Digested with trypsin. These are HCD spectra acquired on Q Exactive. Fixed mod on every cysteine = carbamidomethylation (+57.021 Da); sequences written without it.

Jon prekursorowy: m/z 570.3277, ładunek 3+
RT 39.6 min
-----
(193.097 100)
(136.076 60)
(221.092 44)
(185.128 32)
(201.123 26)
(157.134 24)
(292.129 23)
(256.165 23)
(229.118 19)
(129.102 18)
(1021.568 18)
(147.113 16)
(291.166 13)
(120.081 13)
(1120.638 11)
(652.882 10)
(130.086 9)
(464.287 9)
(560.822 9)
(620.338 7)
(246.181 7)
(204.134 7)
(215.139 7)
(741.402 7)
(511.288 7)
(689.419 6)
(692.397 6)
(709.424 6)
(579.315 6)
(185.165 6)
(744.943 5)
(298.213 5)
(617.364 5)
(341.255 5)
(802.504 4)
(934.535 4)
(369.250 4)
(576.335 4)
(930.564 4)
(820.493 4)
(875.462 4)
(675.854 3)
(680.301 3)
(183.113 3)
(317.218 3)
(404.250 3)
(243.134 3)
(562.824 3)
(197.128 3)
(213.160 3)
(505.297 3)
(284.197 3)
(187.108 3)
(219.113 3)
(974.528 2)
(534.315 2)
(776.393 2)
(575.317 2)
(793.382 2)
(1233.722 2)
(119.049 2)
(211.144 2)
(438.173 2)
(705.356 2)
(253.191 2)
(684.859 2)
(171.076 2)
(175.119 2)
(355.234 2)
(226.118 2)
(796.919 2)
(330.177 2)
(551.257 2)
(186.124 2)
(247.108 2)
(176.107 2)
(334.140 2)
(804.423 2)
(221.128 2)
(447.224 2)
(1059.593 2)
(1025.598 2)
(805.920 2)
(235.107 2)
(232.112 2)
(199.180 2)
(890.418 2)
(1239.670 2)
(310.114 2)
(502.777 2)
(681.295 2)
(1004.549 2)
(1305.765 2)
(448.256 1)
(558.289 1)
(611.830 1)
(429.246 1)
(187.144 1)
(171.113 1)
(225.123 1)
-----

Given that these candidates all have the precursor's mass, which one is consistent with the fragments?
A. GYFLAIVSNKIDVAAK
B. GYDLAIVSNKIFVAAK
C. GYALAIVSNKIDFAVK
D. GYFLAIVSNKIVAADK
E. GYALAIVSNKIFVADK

C; GYALAIVSNKIDFAVK.

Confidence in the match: 99%
Peak identities: y1 147.113, y2 246.181, y3 317.218, y4 464.287, y5 579.315, y6 692.397, y7 820.493, y8 934.535, y9 1021.568, y9^2+ 511.288, y10 1120.638, y10^2+ 560.822, y11 1233.722, y11^2+ 617.364, y12^2+ 652.882, y13^2+ 709.424, y14^2+ 744.943, b2 221.092, b3 292.129, y1-H2O 129.102, y1-NH3 130.086, y9-NH3 1004.549, y9-NH3^2+ 502.777, a2 193.097, internal AL-CO 157.134, internal AV 171.113, internal AL 185.128, internal IV-CO 185.165, internal VS 187.108, internal ID-CO 201.123, internal IV 213.160, internal FA 219.113, internal ID 229.118, internal YA 235.107, internal ALA 256.165, internal AIV 284.197, internal LAI 298.213, internal SNK 330.177, internal DFA 334.140, internal ALAI 369.250, internal VSNK 429.246, internal IDFA 447.224, imm(F) 120.081, imm(Y) 136.076